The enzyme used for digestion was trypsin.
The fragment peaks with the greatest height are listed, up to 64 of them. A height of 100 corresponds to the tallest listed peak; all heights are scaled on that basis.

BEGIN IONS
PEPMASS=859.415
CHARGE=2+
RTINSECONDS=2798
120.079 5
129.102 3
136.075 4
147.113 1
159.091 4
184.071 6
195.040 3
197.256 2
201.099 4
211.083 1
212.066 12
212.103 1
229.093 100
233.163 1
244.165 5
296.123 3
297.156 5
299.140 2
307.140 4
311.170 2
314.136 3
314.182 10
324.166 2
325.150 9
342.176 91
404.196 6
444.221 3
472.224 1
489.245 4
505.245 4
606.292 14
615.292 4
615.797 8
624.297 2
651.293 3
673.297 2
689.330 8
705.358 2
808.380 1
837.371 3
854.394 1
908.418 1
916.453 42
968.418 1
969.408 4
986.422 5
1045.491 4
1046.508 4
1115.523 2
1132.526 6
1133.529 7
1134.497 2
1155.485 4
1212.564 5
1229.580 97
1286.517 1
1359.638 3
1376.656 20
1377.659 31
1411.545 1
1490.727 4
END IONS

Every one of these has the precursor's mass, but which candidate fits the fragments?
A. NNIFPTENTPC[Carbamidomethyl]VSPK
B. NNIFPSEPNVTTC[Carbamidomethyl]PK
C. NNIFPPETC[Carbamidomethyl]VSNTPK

Answer: B

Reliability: 0.99
Marked peaks: 229.093 = b2 | 1229.580 = y11 | 342.176 = b3 | 916.453 = y8 | 1377.659 = y12+i | 1376.656 = y12 | 606.292 = y5 | 212.066 = b2-17 | 314.182 = a3 | 325.150 = b3-17 | 1133.529 = y10+i | 1132.526 = y10 | 404.196 = y3 | 120.079 = immonium F | 1212.564 = y11-17 | 244.165 = y2 | 489.245 = b4 | 615.292 = y11^2 | 505.245 = y4 | 201.099 = a2 | 1045.491 = y9 | 314.136 = int. PSE | 296.123 = int. PSE-18 | 129.102 = y1-18 | 311.170 = int. PNV | 624.297 = int. PSEPNV | 705.358 = y6 | 324.166 = b3-18 | 673.297 = int. PNVTTC[Carbamidomethyl] | 472.224 = b4-17 | 211.083 = b2-18 | 147.113 = y1 | 212.103 = int. PN